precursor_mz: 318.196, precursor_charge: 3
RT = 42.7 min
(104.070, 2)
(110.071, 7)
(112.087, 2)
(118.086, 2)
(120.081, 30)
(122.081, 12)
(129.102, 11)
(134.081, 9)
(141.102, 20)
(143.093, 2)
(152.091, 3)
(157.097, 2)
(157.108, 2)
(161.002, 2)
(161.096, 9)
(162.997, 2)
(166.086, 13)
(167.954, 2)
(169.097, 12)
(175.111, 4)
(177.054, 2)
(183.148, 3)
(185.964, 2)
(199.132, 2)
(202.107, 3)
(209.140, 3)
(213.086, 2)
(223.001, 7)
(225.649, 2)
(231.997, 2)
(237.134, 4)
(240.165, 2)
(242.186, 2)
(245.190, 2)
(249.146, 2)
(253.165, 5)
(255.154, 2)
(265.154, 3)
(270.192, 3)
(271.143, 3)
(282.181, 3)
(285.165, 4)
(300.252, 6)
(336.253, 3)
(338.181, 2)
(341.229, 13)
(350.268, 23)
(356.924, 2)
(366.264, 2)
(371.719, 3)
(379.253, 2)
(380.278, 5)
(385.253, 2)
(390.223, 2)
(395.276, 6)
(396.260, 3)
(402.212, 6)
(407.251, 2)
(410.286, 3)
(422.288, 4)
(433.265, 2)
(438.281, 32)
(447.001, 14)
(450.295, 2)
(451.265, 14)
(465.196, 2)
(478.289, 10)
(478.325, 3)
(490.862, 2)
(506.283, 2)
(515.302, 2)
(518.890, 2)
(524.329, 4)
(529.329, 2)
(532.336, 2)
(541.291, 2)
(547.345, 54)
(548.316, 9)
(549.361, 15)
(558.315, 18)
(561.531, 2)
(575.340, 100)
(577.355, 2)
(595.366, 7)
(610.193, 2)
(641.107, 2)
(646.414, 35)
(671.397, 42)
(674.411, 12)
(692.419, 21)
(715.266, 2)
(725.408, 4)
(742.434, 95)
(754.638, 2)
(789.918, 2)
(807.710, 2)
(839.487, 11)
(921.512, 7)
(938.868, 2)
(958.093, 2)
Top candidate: LPALRHVF
How sure: 0.99
Other candidates: none
Mods: none
Monoisotopic mass: 951.5654 Da
Bonds covered: 7 of 7
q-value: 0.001
Source protein: TIMELESS-interacting protein (TIPIN, Q9BVW5)
Order not shown by the fragments: none
Identified fragments:
mz,ion
110.07,imm H
112.09,imm R-NH3
120.08,imm F
166.09,y1
183.15,a2
265.15,y2
282.18,b3
341.23,int(ALR)
371.72,y6 2+
402.21,y3
407.25,int(LRH)
438.28,int(PALR)
478.29,int(ALRH)
541.29,y4-NH3
558.32,y4
575.34,int(PALRH)
671.40,y5
674.41,int(PALRHV)
725.41,y6-NH3
742.43,y6
839.49,y7

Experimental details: Material from Homo sapiens was analysed. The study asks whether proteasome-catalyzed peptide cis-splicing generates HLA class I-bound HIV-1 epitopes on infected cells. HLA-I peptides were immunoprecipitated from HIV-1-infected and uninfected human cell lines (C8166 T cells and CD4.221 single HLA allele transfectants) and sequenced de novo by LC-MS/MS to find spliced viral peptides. The samples were not digested with a protease. Instrument = Orbitrap Fusion Lumos.